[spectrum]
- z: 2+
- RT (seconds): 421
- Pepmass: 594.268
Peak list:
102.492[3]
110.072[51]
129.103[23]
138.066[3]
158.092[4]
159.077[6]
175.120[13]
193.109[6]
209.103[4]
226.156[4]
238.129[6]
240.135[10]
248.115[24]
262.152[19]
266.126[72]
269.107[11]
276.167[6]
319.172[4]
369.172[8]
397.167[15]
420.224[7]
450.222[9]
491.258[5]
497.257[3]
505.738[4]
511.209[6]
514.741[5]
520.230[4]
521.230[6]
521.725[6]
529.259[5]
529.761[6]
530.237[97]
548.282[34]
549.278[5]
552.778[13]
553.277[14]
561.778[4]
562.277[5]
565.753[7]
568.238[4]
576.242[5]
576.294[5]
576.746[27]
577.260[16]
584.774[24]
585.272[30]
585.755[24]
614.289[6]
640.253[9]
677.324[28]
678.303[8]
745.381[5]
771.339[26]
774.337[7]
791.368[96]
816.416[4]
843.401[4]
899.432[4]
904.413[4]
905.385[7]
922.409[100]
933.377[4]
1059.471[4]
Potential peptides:
1. GAHMNEGATSGR, 0.99
Modifications: none
Intensity explained: 66%
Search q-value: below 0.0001
Protein: Dihydroorotase (pyrC, Q727F3)
Protein's organism: Nitratidesulfovibrio vulgaris
Order not shown by the fragments: S10-G11
Fragment assignments: 175.120 [y1], 319.172 [y3], 420.224 [y4], 491.258 [y5], 548.282 [y6], 677.324 [y7], 791.368 [y8], 922.409 [y9], 1059.471 [y10], 530.237 [y10^2], 565.753 [y11^2], 266.126 [b3], 397.167 [b4], 511.209 [b5], 640.253 [b6], 158.092 [y1-NH3], 774.337 [y8-NH3], 905.385 [y9-NH3], 521.230 [y10-H2O^2], 521.725 [y10-NH3^2], 248.115 [b3-H2O], 238.129 [a3], 369.172 [a4], 585.755 [p-NH3^2], 209.103 [internal-AH], 269.107 [internal-HM], 110.072 [Imm-H]

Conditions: The study's record names Nitratidesulfovibrio vulgaris str. Hildenborough and Methanococcus maripaludis S2. Sample conditions: material: whole cells; medium: CCMA medium, anaerobic, 37 °C; time: stationary phase. The digestion used trypsin. The instrument in this experiment was Orbitrap Exploris 480; ions were fragmented by HCD.